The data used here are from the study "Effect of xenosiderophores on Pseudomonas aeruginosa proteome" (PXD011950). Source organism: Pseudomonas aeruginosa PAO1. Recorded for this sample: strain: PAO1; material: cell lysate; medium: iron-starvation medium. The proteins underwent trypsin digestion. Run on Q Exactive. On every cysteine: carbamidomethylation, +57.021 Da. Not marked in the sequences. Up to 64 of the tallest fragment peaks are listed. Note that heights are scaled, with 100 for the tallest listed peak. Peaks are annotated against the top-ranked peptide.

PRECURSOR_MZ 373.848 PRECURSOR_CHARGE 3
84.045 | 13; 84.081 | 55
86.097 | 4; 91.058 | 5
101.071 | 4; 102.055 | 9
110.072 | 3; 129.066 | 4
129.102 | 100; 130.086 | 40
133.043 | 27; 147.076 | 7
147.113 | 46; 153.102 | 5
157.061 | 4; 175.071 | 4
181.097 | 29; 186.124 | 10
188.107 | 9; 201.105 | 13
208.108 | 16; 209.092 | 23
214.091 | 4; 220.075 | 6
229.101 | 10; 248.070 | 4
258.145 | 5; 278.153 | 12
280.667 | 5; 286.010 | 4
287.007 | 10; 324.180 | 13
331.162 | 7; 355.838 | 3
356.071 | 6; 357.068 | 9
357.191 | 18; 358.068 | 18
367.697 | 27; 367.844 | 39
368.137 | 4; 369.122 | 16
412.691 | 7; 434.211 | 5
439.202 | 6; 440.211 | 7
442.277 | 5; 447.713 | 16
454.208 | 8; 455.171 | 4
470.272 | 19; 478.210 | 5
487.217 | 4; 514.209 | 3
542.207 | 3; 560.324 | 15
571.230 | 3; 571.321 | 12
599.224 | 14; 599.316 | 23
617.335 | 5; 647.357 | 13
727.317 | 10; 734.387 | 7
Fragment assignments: 84.045 (imm(Q-NH3)); 84.081 (imm(K-NH3)); 101.071 (a(1)); 129.102 (y(1)-H2O); 130.086 (y(1)-NH3); 133.043 (imm(C(cam))); 147.076 (internal-SS-CO); 147.113 (y(1)); 157.061 (internal-SS-H2O); 175.071 (internal-SS); 186.124 (internal-GK); 188.107 (y(3)²⁺); 201.105 (internal-PM-CO); 208.108 (b(2)-H2O); 209.092 (b(2)-NH3); 220.075 (internal-CS-CO); 229.101 (internal-PM); 248.070 (internal-CS); 278.153 (y(2)); 280.667 (y(5)²⁺); 324.180 (y(6)²⁺); 331.162 (y(9)³⁺); 367.697 (y(7)²⁺); 367.844 (prec-H2O³⁺); 368.137 (b(3)-H2O); 369.122 (b(3)-NH3); 412.691 (b(8)-H2O²⁺); 439.202 (y(8)-NH3²⁺); 447.713 (y(8)²⁺); 455.171 (b(4)-H2O); 478.210 (b(9)-H2O²⁺); 487.217 (b(9)²⁺); 542.207 (b(5)-H2O); 560.324 (y(5)); 599.224 (b(6)-H2O); 647.357 (y(6)); 727.317 (b(7)-H2O); 734.387 (y(7))
Candidate: QPCSSGKPMK (0.99)
PTMs: only the fixed ones
Explained intensity: 73%
Bonds covered: 8 of 9
From protein: L-ornithine N(5)-monooxygenase (pvdA, Q51548)
Measured neutral mass: 1118.522 Da